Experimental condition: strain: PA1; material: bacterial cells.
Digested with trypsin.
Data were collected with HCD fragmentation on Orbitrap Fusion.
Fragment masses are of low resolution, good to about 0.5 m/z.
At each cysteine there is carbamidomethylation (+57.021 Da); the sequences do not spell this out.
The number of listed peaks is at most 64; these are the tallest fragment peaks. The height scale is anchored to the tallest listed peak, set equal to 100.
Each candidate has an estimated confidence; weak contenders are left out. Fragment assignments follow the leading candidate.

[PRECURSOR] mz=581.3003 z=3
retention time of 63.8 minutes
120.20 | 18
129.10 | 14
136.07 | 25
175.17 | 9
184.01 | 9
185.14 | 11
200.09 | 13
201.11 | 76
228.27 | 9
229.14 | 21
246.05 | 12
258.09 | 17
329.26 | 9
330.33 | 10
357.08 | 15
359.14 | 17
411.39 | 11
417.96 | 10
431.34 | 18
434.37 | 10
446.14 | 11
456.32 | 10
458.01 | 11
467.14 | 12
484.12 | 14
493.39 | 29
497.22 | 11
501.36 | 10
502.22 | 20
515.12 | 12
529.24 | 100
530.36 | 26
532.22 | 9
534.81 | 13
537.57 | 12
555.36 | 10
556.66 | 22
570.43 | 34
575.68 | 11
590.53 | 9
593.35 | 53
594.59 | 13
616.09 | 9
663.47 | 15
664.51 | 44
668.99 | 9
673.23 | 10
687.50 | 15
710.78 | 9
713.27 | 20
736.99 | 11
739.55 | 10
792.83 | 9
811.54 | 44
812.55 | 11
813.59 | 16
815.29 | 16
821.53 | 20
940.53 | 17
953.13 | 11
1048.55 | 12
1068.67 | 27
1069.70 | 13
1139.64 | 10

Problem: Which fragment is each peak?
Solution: 175.17 -> y1 +R | 246.05 -> y2 +A | 359.14 -> y3 +L | 593.35 -> y5 +PH | 664.51 -> y6 +A | 811.54 -> y7 +F | 940.53 -> y8 +E | 1068.67 -> y10 +GA | 534.81 -> y10^2 | 1139.64 -> y11 +A | 570.43 -> y11^2 | 663.47 -> y13^2 +SV | 229.14 -> b2 +DL | 228.27 -> y2-H2O | 201.11 -> a2 | 120.20 -> immonium F | 812.55 -> y7+i | 1069.70 -> y10+i

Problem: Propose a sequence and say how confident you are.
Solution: DLSTSVAGAEFAPHLAR
Confidence: firm
Next best: none found

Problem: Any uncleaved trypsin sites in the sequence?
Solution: No missed sites.